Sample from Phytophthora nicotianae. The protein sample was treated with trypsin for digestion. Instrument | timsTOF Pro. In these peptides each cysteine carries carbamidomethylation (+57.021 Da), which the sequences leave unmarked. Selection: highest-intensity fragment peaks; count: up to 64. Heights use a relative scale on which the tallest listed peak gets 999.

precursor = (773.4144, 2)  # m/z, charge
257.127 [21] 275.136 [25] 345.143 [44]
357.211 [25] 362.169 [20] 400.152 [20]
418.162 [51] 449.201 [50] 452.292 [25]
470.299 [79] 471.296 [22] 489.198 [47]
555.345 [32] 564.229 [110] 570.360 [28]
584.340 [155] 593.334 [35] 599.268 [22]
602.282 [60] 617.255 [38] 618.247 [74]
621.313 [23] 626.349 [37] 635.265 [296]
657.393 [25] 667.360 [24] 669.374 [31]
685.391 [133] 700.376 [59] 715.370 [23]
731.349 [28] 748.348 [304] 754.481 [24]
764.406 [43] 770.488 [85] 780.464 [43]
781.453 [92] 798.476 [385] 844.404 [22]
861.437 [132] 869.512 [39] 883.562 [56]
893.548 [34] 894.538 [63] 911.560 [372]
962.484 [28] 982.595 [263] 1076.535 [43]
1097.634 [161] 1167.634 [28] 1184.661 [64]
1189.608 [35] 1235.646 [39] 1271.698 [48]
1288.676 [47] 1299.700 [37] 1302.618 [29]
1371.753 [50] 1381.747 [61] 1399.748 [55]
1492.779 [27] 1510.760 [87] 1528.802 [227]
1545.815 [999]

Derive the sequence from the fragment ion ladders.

Taking the precursor at m/z 773.4144 with its charge of 2+, we get a neutral mass of 1544.814 Da.

We read the y series from the C-terminus, starting from water plus a proton (19.018):
y2 275.136: +256.118 = a gap consistent with Q + Q
y3 362.169: +87.033 = S
y4 449.201: +87.032 = S
y5 564.229: +115.028 = a gap consistent with D
y6 635.265: +71.036 = A
y7 748.348: +113.083 = L/I
y8 861.437: +113.089 = L/I
y9 962.484: +101.047 = T
y10 1076.535: +114.051 = N
y11 1189.608: +113.073 = L/I
MH+ exceeds the last y ion by 356.21, corresponding to a gap, not read here

b series, reading in from the N-terminus, initial value a proton (1.007):
b(n) 357.211: +356.204 = a gap, not read here
b(n) 470.299: +113.088 = L/I
b(n) 584.340: +114.041 = N
b(n) 685.391: +101.051 = T
b(n) 798.476: +113.085 = L/I
b(n) 911.560: +113.084 = L/I
b(n) 982.595: +71.035 = A
b(n) 1097.634: +115.039 = a gap consistent with D
b(n) 1184.661: +87.027 = S
b(n) 1271.698: +87.037 = S
b(n) 1399.748: +128.050 = Q
Difference between MH+ less water and the last b ion: 128.06 = Q

These steps get as far as (356.204 Da)LNTLLA(115.039 Da)SSQQ, leaving the gaps open. L is written for L/I.

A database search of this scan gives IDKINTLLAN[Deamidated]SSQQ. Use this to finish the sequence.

356.204 = IDK (calculated 356.206)
115.039 = N[Deamidated] (calculated 115.027)
The whole peptide comes to 1544.805 Da, against 1544.814 measured.

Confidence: 0.99
Peak assignments: parent 1545.815, b7 798.476, b8 911.560, y7 748.348, y6 635.265, b9 982.595, b10 1097.634, b5 584.340, b6 685.391, y8 861.437, y5 564.229, b7-NH3 781.453, b4 470.299, y6-NH3 618.247, b11 1184.661, b8-NH3 894.538, b13-H2O 1381.747, b13 2+ 700.376, a8 883.562, b13 1399.748, internal N[Deamidated]SSQ 418.162, y4 449.201, a13 1371.753, b12 1271.698, y3-NH3 345.143, y10 1076.535, parent-H2O 2+ 764.406, b7-H2O 780.464, y6-H2O 617.255, y12-H2O 1299.700, y11 1189.608, b8-H2O 893.548, y9 962.484, b11-NH3 1167.634, y2 275.136, a6 657.393, b4-H2O 452.292, b3 357.211, y8-NH3 844.404, y2-H2O 257.127, y3 362.169